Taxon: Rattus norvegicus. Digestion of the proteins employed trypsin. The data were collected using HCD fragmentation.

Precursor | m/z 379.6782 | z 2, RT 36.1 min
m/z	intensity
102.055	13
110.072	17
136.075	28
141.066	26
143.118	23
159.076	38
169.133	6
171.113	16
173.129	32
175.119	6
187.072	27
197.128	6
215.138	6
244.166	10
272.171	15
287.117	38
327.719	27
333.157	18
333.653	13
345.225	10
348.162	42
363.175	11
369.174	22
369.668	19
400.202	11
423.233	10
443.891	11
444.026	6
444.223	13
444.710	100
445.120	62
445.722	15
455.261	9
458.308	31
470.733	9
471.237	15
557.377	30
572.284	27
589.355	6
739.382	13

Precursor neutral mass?
757.342 Da, i.e. (m/z − 1.00728) × 2.

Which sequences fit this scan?
GETALHM
Est. probability: 98%

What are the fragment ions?
287.117 is y2, 400.202 is y3, 471.237 is y4, 572.284 is y5, 187.072 is b2, 159.076 is a2, 423.233 is TALH internal, 102.055 is imm E, 110.072 is imm H

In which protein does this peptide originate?
Ankyrin-3 (Ank3, O70511), residues 474 to 480; number of other genes with the same peptide: 3.

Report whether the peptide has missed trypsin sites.
No missed cleavages.

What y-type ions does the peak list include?
y2, y3, y4 and y5.